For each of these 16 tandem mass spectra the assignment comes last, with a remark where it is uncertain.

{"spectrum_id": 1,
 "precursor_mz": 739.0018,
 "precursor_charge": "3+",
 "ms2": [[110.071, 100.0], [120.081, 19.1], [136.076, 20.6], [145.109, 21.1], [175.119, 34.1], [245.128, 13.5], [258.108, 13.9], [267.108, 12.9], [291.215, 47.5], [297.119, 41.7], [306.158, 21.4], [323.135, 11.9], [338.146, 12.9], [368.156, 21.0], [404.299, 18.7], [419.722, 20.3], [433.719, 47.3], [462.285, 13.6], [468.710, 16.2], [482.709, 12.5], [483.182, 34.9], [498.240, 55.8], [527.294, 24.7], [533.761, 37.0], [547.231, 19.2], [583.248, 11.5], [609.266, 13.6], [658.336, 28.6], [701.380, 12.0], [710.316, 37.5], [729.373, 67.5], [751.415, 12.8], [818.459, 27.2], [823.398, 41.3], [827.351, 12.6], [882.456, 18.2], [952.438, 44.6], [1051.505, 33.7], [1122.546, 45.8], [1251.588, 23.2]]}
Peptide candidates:
  [+144.1021]-IAS[+79.9663]EMAHEAVELTSSEMR	80%
Matched peaks:
110.071: Imm-H
145.109: tag ion
175.119: y1
267.108: internal HE
306.158: y2
338.146: internal AHE
433.719: b7-H3PO4++
482.709: b7++
498.240: b8-H3PO4++
527.294: b4-H3PO4
533.761: b9-H3PO4++
547.231: b8++
609.266: y5
658.336: b5-H3PO4
710.316: y6
729.373: b6-H3PO4
823.398: y7
827.351: b6
952.438: y8
1051.505: y9
1122.546: y10
1251.588: y11

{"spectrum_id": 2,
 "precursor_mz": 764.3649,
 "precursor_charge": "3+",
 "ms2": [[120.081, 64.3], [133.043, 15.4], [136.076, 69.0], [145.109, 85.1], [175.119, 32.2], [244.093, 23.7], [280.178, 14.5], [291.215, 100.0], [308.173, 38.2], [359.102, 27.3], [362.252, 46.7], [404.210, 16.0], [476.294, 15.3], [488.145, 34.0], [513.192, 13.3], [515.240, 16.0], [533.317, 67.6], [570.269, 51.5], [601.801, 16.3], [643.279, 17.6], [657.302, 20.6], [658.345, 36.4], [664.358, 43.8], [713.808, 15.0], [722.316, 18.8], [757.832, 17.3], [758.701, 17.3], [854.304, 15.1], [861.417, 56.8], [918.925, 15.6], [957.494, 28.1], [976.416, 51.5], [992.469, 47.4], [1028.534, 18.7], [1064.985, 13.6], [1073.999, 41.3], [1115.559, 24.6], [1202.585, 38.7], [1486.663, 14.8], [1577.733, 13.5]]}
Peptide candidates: not identified

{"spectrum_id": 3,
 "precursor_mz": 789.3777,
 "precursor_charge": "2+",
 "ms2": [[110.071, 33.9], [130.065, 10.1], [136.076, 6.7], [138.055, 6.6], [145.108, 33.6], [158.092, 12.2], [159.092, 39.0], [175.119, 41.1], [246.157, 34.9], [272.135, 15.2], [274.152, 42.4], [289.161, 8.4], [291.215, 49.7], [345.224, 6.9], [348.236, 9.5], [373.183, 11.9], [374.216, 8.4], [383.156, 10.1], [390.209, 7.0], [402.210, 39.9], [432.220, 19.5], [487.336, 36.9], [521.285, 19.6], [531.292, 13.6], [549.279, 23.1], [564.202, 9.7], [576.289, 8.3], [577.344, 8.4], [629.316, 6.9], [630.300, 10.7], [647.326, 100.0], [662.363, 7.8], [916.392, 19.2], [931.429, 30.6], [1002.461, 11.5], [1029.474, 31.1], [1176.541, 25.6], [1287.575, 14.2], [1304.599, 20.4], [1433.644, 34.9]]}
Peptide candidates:
  [+144.1021]-EQFLDGD[-18.0106]AWTNR	45%
  [+144.1021]-EQFLD[-18.0106]GDAWTNR	45%
Same sequence; the site is what is uncertain.
Protein match: Calreticulin (Calr, P14211)
Matched peaks, taking the likeliest candidate:
145.108: tag ion
158.092: y1-NH3
159.092: Imm-W
175.119: y1
246.157: a1
272.135: y2-NH3
274.152: b1
289.161: y2
373.183: y3-NH3
374.216: a2
383.156: internal LDGD[-18.0106]
390.209: y3
402.210: b2
521.285: a3
549.279: b3
576.289: y4
629.316: y5-H2O
630.300: y5-NH3
647.326: y5
662.363: b4
916.392: y8
931.429: b7
1002.461: b8
1029.474: y9
1176.541: y10
1287.575: y11-NH3
1304.599: y11

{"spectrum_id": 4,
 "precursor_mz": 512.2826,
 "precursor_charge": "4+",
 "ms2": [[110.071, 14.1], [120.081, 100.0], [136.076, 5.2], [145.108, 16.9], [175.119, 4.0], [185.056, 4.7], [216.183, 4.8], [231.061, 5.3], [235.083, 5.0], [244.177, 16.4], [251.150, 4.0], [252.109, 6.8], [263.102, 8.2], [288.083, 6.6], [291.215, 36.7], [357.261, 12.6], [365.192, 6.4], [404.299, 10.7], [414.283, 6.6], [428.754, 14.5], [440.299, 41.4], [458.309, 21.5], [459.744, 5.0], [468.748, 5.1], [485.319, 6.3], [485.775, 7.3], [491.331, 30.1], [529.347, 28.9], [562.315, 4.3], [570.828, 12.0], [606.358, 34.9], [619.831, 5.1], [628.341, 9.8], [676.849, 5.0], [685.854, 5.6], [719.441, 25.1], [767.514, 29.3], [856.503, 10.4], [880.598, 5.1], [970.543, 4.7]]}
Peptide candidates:
  [+144.1021]-VITAFN[+0.9840]DGLNHLDSLK[+144.1021]	98%
Order not fixed by the main ion series: G8-L9
Matched peaks:
110.071: Imm-H
120.081: Imm-F
145.108: tag ion
216.183: a1
231.061: internal N[+0.9840]D
244.177: b1
251.150: internal HL
252.109: internal NH
263.102: internal FN[+0.9840]
288.083: internal N[+0.9840]DG
291.215: y1
357.261: b2
365.192: internal LNH
404.299: y2
428.754: y6++
440.299: b3-H2O
458.309: b3
485.775: y7++
491.331: y3
529.347: b4
562.315: y9-NH3++
570.828: y9++
606.358: y4
619.831: y10-NH3++
628.341: y10++
676.849: y11-H2O++
685.854: y11++
719.441: y5
856.503: y6
970.543: y7

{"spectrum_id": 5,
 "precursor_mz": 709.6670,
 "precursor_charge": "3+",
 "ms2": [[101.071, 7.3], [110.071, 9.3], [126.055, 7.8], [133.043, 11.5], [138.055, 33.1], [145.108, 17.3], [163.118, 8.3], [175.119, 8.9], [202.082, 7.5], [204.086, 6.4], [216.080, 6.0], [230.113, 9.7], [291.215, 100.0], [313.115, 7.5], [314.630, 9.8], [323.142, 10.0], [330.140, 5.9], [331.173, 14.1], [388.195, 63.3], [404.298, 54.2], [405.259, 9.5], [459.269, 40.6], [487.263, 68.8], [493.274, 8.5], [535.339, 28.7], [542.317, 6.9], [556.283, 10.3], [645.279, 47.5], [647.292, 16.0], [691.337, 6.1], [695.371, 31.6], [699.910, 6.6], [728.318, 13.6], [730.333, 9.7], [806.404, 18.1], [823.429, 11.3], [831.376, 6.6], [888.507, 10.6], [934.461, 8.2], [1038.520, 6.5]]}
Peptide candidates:
  [+144.1021]-GEGVC[+57.0215]T[-18.0106]TQNSQQC[+57.0215]M[+15.9949]LK[+144.1021]	45%
  [+144.1021]-GEGVC[+57.0215]TT[-18.0106]QNSQQC[+57.0215]M[+15.9949]LK[+144.1021]	25%
  [+144.1021]-GEGVC[+57.0215]TTQNS[-18.0106]QQC[+57.0215]M[+15.9949]LK[+144.1021]	15%
Same sequence; the site is what is uncertain.
Protein match: Acrosomal protein SP-10 (Acrv1, P50289)
Matched peaks, taking the likeliest candidate:
101.071: Imm-Q
133.043: Imm-C(cam)
145.108: tag ion
202.082: internal NS
230.113: internal TQ
291.215: y1
330.140: internal QNS
331.173: b2
388.195: b3
404.298: y2
459.269: a4
487.263: b4
647.292: b5
730.333: b6
831.376: b7

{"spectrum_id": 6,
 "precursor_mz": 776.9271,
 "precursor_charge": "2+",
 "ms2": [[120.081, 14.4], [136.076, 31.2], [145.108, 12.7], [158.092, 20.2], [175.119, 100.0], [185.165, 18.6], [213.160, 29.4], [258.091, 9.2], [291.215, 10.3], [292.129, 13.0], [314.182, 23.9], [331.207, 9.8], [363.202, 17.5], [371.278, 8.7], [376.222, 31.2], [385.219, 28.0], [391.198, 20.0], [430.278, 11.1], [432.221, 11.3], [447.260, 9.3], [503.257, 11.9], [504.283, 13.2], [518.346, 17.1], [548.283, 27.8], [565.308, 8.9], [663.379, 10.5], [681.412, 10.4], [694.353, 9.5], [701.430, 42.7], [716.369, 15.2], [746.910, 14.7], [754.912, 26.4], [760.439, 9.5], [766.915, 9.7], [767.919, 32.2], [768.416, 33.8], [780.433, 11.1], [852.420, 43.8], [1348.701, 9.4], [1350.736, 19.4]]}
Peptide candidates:
  [+144.1021]-TGEAIVDAALSALR, carrying a sodium ion in place of a proton (+21.982 Da) at an undetermined site	40%
Matched peaks:
145.108: tag ion
158.092: y1-NH3
175.119: y1
432.221: b3
503.257: b4
701.430: y7
767.919: precursor-H2O++
768.416: precursor-NH3++
852.420: b7

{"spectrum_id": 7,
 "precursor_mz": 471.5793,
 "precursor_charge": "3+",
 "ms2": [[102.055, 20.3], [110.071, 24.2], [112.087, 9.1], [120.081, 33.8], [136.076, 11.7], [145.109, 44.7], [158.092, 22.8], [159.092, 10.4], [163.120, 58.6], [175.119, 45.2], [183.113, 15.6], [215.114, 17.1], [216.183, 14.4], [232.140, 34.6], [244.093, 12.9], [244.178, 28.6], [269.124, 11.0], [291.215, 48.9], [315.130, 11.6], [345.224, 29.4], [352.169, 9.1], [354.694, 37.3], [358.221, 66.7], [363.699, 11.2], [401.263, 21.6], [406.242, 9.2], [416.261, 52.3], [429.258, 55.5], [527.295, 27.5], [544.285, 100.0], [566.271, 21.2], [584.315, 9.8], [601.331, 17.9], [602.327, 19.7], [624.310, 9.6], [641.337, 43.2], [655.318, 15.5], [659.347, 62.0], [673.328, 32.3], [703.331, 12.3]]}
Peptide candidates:
  [+144.1021]-VNADEVGGE[-18.0106]ALGR	75%
  [+144.1021]-VNADE[-18.0106]VGGEALGR	10%
Same sequence; the site is what is uncertain.
Matched peaks, taking the likeliest candidate:
102.055: Imm-E
112.087: Imm-R-NH3
145.109: tag ion
158.092: y1-NH3
175.119: y1
215.114: y2-NH3
216.183: a1
232.140: y2
244.178: b1
345.224: y3
358.221: b2
401.263: a3
416.261: y4
429.258: b3
527.295: y5
544.285: b4
584.315: y6
624.310: y7-NH3
641.337: y7
655.318: b5-H2O
673.328: b5

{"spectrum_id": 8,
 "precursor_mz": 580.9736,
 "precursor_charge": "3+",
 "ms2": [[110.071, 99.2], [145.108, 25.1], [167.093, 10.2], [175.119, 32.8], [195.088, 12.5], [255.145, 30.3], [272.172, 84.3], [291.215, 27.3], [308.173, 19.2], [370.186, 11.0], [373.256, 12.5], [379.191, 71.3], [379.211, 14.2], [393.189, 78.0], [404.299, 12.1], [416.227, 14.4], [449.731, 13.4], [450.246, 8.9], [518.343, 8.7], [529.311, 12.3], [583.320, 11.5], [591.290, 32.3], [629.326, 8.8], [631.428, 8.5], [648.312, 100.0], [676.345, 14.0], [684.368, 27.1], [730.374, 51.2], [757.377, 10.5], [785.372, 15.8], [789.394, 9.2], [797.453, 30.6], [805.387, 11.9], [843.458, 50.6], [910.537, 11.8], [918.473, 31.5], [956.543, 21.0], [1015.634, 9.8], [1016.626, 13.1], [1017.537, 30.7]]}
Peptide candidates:
  [+144.1021]-YAPDGHLITLS[+27.9949]EPR	85%
Order not fixed by the main ion series: P3-D4, L10-E12
Matched peaks:
110.071: Imm-H
145.108: tag ion
167.093: internal GH-CO
175.119: y1
195.088: internal GH
255.145: y2-NH3
272.172: y2
308.173: b1
379.211: b2
393.189: b6++
449.731: b7++
591.290: b4
629.326: y5
648.312: b5
730.374: y6
757.377: a6
785.372: b6
843.458: y7
956.543: y8

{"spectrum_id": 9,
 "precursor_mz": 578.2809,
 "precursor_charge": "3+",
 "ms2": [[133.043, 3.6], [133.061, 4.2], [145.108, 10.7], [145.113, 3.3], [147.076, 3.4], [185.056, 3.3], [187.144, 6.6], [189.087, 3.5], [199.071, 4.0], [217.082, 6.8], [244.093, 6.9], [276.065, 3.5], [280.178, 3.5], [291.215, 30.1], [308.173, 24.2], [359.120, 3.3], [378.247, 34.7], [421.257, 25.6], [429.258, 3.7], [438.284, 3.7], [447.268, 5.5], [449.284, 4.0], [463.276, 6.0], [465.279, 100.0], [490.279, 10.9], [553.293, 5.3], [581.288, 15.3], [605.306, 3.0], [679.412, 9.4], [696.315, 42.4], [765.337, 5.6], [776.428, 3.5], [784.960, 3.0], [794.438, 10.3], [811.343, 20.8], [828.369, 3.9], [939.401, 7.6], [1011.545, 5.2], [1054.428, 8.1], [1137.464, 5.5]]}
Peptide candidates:
  [+144.1021]-YIC[+57.0215]DN[+0.9840]QDTISSK[+144.1021]	99%
Protein match: Albumin (ALB, P02769)
Order not fixed by the main ion series: T8-I9
Matched peaks:
133.043: Imm-C(cam)
145.108: tag ion
189.087: internal DT-CO
199.071: internal DT-H2O
217.082: internal DT
244.093: internal N[+0.9840]Q
276.065: internal C[+57.0215]D
280.178: a1
291.215: y1
308.173: b1
359.120: internal DN[+0.9840]Q
378.247: y2
421.257: b2
447.268: y3-H2O
465.279: y3
553.293: a3
581.288: b3
679.412: y5
696.315: b4
776.428: y6-H2O
794.438: y6
811.343: b5
939.401: b6
1054.428: b7
1137.464: b8-H2O

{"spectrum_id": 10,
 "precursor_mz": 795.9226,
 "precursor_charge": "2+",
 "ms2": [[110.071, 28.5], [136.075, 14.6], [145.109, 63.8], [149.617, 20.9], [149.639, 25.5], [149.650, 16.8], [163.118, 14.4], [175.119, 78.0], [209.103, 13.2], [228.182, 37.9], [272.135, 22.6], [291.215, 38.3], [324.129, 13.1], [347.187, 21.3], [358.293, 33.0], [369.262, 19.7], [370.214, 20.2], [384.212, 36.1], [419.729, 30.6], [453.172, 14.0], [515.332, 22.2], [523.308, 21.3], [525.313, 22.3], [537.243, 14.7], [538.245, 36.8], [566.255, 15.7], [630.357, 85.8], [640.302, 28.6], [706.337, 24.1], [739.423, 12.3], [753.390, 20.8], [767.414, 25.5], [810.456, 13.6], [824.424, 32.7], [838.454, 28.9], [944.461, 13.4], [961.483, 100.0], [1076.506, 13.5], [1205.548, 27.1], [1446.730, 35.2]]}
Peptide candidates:
  [+144.1021]-KIEDHAISYTNR	80%
  K[+144.1021]IEDHAISYTNR	15%
Same sequence; the site is what is uncertain.
Protein match: CUB and zona pellucida-like domain-containing protein 1 (Cuzd1, P70412)
Matched peaks, taking the likeliest candidate:
110.071: Imm-H
136.075: Imm-Y
145.109: tag ion
175.119: y1
209.103: internal HA
272.135: y2-NH3
324.129: internal DHA
358.293: a2
369.262: b2-NH3
419.729: b6++
453.172: internal EDHA
515.332: b3
630.357: b4
640.302: y5
739.423: a5
753.390: y6
767.414: b5
810.456: a6
824.424: y7
838.454: b6
944.461: y8-NH3
961.483: y8
1076.506: y9
1205.548: y10

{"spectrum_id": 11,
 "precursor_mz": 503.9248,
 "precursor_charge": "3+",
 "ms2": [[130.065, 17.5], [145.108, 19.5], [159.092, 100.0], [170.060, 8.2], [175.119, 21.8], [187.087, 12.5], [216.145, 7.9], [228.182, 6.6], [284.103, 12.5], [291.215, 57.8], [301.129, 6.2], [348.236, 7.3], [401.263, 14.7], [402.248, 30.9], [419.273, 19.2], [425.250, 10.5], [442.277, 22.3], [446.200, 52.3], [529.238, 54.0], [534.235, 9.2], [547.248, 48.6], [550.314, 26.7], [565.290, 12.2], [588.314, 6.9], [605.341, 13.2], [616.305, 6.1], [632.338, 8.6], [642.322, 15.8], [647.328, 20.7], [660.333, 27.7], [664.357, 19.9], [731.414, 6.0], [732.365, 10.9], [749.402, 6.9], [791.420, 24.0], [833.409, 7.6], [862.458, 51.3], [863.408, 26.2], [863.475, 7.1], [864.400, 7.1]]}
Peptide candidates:
  [+144.1021]-S[+27.9949]ADTLWNMQK[+144.1021]	85%
Protein match: L-lactate dehydrogenase C chain (Ldhc, P00342)
Order not fixed by the main ion series: S1-D3
Matched peaks:
145.108: tag ion
159.092: Imm-W
291.215: y1
301.129: internal WN
401.263: y2-H2O
402.248: y2-NH3
419.273: y2
446.200: b3
529.238: b4-H2O
547.248: b4
550.314: y3
632.338: a5
642.322: b5-H2O
647.328: y4-NH3
660.333: b5
664.357: y4
833.409: y5-NH3

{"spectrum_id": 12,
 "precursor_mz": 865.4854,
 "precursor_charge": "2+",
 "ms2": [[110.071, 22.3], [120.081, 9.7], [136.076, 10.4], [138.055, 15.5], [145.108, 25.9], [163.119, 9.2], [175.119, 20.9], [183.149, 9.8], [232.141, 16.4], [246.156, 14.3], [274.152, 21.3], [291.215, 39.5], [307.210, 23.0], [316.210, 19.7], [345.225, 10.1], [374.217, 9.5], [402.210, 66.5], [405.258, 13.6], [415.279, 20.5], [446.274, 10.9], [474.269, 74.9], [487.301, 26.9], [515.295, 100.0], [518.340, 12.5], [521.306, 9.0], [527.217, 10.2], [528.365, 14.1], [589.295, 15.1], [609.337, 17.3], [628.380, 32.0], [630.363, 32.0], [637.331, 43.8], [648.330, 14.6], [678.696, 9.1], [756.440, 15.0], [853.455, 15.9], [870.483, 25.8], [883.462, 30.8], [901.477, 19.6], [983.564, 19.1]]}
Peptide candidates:
  [+144.1021]-EQLIQNLVP[+15.9949]EDK[+144.1021]	70%
Matched peaks:
145.108: tag ion
246.156: a1
274.152: b1
291.215: y1
374.217: a2
402.210: b2
487.301: a3
515.295: b3
628.380: b4
648.330: y4
756.440: b5
853.455: b6-NH3
870.483: b6
983.564: b7

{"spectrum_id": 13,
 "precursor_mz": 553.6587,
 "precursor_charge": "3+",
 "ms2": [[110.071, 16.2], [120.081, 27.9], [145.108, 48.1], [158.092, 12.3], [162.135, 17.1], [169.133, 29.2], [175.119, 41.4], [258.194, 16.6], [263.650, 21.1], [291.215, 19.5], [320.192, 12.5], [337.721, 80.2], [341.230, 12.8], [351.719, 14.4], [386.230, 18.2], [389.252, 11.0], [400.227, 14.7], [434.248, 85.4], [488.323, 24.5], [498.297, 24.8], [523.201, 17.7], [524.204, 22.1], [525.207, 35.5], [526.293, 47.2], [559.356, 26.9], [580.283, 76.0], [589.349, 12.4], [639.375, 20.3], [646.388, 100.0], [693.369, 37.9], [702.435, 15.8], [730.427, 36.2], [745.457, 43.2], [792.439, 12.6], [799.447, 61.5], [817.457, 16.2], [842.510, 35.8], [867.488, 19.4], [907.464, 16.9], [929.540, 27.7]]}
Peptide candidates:
  [+144.1021]-IT[-18.0106]FIESPVSAVITR	85%
  [+144.1021]-ITFIE[-18.0106]SPVSAVITR	5%
Same sequence; the site is what is uncertain.
Protein match: CUB and zona pellucida-like domain-containing protein 1 (Cuzd1, P70412)
Order not fixed by the main ion series: F3-E5, I12-T13
Matched peaks, taking the likeliest candidate:
120.081: Imm-F
145.108: tag ion
158.092: y1-NH3
175.119: y1
258.194: b1
341.230: b2
389.252: y3
488.323: y4
559.356: y5
646.388: y6
702.435: a5
730.427: b5
745.457: y7
799.447: b6-H2O
817.457: b6
842.510: y8
929.540: y9

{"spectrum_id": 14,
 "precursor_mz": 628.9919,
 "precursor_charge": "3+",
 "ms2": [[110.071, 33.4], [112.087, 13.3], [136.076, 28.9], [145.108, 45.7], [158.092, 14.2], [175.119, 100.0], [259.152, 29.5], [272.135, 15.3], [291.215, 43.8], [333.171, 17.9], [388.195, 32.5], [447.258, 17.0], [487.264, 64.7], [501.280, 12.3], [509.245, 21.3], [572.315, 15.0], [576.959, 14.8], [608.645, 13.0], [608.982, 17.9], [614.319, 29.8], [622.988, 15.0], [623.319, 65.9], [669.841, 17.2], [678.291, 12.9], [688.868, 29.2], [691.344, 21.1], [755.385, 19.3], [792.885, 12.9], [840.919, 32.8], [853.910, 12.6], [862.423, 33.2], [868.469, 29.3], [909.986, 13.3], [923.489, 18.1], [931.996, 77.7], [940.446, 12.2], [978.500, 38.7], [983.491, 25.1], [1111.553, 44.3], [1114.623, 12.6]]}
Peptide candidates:
  [+144.1021]-NLDIERPTYTNLNR plus a sodium ion in place of a proton (+21.982 Da), site not determined	40%
Matched peaks:
112.087: Imm-R-NH3
136.076: Imm-Y
145.108: tag ion
158.092: y1-NH3
175.119: y1
259.152: b1
272.135: y2-NH3
487.264: b3
622.988: precursor-H2O+++
623.319: precursor-NH3+++
691.344: y11-NH3++
978.500: y8

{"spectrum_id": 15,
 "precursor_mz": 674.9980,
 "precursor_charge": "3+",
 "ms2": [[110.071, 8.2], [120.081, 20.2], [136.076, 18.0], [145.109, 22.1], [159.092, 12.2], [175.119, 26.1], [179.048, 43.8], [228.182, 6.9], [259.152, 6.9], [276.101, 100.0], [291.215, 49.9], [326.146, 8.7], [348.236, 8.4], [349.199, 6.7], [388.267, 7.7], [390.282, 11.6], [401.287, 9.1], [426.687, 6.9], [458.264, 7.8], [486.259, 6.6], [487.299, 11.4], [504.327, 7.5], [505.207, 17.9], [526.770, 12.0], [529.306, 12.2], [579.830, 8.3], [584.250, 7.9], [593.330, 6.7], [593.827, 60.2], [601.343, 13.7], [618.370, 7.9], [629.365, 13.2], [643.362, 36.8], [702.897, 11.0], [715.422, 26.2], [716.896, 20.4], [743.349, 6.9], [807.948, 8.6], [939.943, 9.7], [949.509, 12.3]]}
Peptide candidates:
  [+144.1021]-NSSYFVEWIPNNVK[+144.1021] with a calcium ion in place of two protons (+37.947 Da) (unlocalised)	90%
Matched peaks:
120.081: Imm-F
136.076: Imm-Y
145.109: tag ion
159.092: Imm-W
259.152: b1
291.215: y1
326.146: internal PNN
390.282: y2
487.299: y3-NH3
504.327: y3
601.343: y4-NH3
618.370: y4
715.422: y5
743.349: b5

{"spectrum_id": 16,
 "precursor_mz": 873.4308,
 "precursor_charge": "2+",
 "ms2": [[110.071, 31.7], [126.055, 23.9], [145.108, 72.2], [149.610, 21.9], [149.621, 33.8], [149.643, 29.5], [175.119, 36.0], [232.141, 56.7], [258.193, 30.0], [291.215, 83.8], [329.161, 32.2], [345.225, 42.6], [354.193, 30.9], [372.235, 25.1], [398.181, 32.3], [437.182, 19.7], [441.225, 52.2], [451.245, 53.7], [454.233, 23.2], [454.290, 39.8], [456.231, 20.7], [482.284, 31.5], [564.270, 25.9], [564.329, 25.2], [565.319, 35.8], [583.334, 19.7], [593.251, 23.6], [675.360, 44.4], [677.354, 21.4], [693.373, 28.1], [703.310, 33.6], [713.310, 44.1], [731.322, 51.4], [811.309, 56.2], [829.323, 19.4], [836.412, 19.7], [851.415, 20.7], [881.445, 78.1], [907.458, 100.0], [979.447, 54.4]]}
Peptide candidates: unassigned

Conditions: The sample derives from Mus musculus. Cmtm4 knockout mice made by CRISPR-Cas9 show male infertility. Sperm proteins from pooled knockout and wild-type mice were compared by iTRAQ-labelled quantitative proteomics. Recorded for this sample: material: sperm; itraq mix: Cmtm4 knockout and wild type. Cleavage enzyme: trypsin. Which instrument? Q Exactive.